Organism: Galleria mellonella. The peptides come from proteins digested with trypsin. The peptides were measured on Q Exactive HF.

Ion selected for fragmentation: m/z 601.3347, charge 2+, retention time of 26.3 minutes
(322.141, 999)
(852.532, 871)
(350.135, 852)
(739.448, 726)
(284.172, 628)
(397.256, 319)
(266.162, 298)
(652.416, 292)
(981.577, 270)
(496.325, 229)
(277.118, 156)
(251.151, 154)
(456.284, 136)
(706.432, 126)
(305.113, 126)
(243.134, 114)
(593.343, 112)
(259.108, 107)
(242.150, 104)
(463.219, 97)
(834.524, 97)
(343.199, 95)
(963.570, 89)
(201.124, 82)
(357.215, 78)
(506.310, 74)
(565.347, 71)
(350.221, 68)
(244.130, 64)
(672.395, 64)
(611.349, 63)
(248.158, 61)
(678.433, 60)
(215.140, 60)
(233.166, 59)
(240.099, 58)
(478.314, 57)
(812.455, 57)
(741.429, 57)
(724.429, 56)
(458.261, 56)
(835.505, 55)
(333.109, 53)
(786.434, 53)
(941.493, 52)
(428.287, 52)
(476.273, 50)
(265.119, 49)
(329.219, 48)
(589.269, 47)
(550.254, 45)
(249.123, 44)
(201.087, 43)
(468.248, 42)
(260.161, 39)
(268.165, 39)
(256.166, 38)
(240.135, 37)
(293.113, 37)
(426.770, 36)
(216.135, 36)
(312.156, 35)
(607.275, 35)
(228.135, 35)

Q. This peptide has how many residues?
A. Its length is 10 residues.

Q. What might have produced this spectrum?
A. [Carbamidomethyl]-YELSGVVLHK
ID confidence: fairly high

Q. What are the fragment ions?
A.
int LS	201.124
int EL-CO	215.140
int EL	243.134
int SGV	244.130
int LH	251.151
int GVV	256.166
y2-H2O	266.162
y2	284.172
a2	322.141
int SGVV	343.199
b2	350.135
int VLH	350.221
int LSGV	357.215
y3	397.256
y8++	426.770
b3	463.219
y4-H2O	478.314
y4	496.325
b4	550.254
b5-H2O	589.269
b5	607.275
y6	652.416
y7	739.448
y8-H2O	834.524
y8-NH3	835.505
y8	852.532
y9-H2O	963.570
y9	981.577

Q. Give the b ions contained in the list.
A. b2, b3, b4 and b5.